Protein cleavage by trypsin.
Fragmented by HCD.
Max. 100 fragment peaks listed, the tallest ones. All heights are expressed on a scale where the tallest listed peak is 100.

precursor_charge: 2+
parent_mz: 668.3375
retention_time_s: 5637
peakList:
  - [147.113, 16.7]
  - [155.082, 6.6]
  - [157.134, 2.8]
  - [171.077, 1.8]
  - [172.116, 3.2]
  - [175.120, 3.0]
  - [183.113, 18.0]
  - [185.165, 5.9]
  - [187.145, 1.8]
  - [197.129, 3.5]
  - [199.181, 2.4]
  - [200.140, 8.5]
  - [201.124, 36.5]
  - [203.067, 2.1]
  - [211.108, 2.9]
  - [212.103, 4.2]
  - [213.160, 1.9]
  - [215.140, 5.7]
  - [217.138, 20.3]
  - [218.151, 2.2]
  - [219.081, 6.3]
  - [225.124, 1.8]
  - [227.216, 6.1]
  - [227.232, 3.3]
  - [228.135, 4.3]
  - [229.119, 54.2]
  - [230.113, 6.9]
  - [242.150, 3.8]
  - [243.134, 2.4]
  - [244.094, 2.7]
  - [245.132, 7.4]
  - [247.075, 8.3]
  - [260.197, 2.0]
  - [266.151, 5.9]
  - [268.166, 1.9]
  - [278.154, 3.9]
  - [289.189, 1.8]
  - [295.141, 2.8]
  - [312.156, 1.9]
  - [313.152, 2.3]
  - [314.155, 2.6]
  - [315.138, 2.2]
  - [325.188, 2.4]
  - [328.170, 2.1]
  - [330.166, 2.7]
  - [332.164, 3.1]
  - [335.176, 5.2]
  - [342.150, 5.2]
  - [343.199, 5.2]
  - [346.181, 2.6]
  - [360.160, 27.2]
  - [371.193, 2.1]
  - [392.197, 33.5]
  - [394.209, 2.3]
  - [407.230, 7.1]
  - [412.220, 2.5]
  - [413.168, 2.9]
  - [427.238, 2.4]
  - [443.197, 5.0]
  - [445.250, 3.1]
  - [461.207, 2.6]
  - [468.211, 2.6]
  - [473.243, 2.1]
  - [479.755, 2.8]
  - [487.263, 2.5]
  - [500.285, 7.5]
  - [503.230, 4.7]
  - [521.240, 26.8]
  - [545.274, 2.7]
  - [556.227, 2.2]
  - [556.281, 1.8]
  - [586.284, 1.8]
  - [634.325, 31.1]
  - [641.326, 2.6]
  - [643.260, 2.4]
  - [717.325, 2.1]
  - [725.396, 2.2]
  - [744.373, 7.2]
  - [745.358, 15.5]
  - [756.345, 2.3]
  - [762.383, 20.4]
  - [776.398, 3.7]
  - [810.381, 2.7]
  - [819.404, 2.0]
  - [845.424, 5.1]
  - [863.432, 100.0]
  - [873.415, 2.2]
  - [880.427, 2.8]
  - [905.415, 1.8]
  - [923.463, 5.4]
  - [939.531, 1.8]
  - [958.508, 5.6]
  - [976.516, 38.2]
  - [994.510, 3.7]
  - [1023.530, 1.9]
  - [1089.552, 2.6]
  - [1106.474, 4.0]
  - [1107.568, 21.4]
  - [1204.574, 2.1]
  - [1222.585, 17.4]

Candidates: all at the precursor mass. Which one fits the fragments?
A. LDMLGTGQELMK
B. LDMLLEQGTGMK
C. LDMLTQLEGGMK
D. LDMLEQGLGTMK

The answer is C, LDMLTQLEGGMK.

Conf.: confident, 99%
Fragment assignments: 147.11 [y(1)+] | 278.15 [y(2)+] | 335.18 [y(3)+] | 392.20 [y(4)+] | 521.24 [y(5)+] | 634.33 [y(6)+] | 762.38 [y(7)+] | 863.43 [y(8)+] | 976.52 [y(9)+] | 1222.59 [y(11)+] | 229.12 [b(2)+] | 360.16 [b(3)+] | 473.24 [b(4)+] | 503.23 [y(5)-H2O+] | 744.37 [y(7)-H2O+] | 745.36 [y(7)-NH3+] | 845.42 [y(8)-H2O+] | 958.51 [y(9)-H2O+] | 479.76 [y(9)-H2O++] | 1089.55 [y(10)-H2O+] | 545.27 [y(10)-H2O++] | 1204.57 [y(11)-H2O+] | 211.11 [b(2)-H2O+] | 342.15 [b(3)-H2O+] | 556.28 [b(5)-H2O+] | 201.12 [a(2)+] | 332.16 [a(3)+] | 445.25 [a(4)+] | 187.15 [internal LT-CO] | 197.13 [internal LT-H2O] | 212.10 [internal TQ-H2O] | 215.14 [internal LT] | 217.14 [internal ML-CO] | 219.08 [internal DM-CO] | 225.12 [internal LE-H2O] | 230.11 [internal TQ] | 242.15 [internal QL] | 243.13 [internal LE] | 244.09 [internal EGG] | 245.13 [internal ML] | 247.08 [internal DM] | 325.19 [internal LTQ-H2O] | 328.17 [internal MLT-H2O] | 343.20 [internal LTQ] | 346.18 [internal MLT] | 371.19 [internal QLE] | 461.21 [internal DMLT]